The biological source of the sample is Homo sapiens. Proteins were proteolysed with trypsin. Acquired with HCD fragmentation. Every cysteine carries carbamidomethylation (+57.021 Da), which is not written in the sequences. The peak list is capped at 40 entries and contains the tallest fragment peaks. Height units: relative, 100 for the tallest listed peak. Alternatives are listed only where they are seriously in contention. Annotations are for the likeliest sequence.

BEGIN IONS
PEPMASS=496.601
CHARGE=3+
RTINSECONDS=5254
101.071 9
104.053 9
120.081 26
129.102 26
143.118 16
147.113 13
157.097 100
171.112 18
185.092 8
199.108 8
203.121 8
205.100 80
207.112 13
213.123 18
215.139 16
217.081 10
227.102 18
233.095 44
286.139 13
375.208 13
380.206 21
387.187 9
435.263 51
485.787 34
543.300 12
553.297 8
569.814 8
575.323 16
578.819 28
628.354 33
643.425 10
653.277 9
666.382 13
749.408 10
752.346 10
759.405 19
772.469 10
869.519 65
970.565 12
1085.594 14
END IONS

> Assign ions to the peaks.
y(1) +K at 147.113; y(5) at 643.425; y(6) +E at 772.469; y(7) +P at 869.519; y(7)^2 at 435.263; y(8) +T at 970.565; y(8)^2 at 485.787; y(9) +D at 1085.594; y(9)^2 at 543.300; y(10)^2 +A at 578.819; y(11)^2 +V at 628.354; b(2) +TM at 233.095; y(1)-H2O at 129.102; y(10)-H2O^2 at 569.814; a(2) at 205.100; internal VA-CO at 143.118; internal VA at 171.112; internal TP at 199.108; internal DT at 217.081; internal PE at 227.102; internal VAD at 286.139; internal VADT at 387.187; imm(M) at 104.053

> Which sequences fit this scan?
{"TMVADTPENLRLK": "99%"}